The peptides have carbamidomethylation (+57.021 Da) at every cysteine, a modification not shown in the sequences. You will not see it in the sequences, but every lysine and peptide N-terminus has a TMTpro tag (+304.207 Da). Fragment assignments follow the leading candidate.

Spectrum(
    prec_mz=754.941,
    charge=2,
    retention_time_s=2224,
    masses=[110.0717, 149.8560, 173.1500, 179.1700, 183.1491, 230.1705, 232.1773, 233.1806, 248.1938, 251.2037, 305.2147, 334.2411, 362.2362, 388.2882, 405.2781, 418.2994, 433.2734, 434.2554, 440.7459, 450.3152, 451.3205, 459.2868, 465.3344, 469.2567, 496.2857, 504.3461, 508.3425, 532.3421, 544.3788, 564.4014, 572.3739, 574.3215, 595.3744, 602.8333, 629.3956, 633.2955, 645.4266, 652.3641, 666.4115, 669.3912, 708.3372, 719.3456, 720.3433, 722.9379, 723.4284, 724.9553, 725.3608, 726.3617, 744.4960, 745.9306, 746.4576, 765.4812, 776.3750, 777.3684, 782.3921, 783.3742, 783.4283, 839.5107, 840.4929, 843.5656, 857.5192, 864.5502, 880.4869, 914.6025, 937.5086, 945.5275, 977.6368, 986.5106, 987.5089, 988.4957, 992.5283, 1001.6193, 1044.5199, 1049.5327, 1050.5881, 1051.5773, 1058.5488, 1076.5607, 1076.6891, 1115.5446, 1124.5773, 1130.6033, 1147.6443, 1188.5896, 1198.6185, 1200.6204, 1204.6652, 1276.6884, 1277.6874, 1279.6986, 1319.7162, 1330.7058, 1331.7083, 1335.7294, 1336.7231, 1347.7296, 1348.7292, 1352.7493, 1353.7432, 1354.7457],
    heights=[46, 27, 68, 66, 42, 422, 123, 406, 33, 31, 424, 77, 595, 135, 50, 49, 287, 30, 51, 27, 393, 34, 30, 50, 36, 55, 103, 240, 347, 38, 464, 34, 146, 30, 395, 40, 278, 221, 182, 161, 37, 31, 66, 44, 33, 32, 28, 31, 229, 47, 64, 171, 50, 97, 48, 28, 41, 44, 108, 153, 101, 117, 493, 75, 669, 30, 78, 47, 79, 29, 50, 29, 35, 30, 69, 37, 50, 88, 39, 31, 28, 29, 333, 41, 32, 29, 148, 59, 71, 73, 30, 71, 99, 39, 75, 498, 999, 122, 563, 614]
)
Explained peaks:
305.2147 cleaved tag
334.2411 a1
362.2362 b1
440.7459 y4(2+)
451.3205 y1
459.2868 b2
469.2567 y5(2+)
544.3788 a3
572.3739 b3
574.3215 y7(2+)
629.3956 b4
652.3641 y2-NH3
669.3912 y2
745.9306 precursor-H2O(2+)
783.4283 y3
840.4929 b6
880.4869 y4
937.5086 y5
1050.5881 y6
1147.6443 y7
Rank 1: GPLGPNW(+31.99)K - 0.90
Formula: C57[13C]14H111N13[15N]4O18
Theoretical neutral mass: 1507.8644 Da
Explained intensity: 36%
Backbone bonds with an ion: 7 of 7
Measured neutral mass: 1507.867 Da

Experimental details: Organism of origin: Homo sapiens. Sample details: material: cells; health: childhood B cell precursor acute lymphoblastic leukemia; extract: soluble protein after heat treatment; fraction: 57. Enzymatic digestion was performed using trypsin. Which instrument and fragmentation? Q Exactive HF and HCD.